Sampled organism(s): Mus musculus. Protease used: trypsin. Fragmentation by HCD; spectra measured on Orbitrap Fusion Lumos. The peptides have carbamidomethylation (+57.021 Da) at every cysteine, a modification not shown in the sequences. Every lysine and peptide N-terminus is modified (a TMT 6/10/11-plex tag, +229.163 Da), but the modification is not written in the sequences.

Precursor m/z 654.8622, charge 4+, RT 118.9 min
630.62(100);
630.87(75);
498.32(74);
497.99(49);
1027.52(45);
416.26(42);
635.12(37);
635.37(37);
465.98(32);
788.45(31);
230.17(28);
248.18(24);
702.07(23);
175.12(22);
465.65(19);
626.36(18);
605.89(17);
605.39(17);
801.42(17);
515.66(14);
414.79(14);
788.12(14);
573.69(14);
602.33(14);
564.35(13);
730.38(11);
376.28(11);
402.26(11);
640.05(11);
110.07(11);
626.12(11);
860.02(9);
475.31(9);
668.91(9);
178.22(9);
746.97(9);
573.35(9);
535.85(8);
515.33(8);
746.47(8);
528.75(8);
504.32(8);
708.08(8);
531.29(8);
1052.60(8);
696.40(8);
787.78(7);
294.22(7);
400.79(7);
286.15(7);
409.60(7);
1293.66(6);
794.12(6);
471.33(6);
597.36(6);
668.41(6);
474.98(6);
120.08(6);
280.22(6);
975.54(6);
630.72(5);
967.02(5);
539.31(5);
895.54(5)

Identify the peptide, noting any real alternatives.
KLQLERPVS[Phospho]PEAQADLQR
Estimated probability: 99%
Alternative assignments: -

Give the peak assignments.
y1+ (175.12), y3+ (416.26), y4+ (531.29), y5+ (602.33), y6+ (730.38), y7+ (801.42), y9+ (1027.52), b1++ (294.22), b3++ (414.79), b4++ (471.33), b5++ (535.85), b6+++ (409.60), b8+++ (474.98), y2-NH3+ (286.15), b6-NH3++ (605.39), b9-H3PO4++ (746.47), tag ion (230.17), b8+++ iso1 (475.31), b6-NH3++ iso1 (605.89), b9-H3PO4++ iso1 (746.97)

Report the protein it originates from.
NHS-like protein 3 (Nhsl3, A2A7S8), residues 901 to 918.

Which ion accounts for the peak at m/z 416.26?
Identity of m/z 416.26: y3+ - the last 3 residues (LQR), charge 1+.

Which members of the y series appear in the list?
y1, y3, y4, y5, y6, y7 and y9.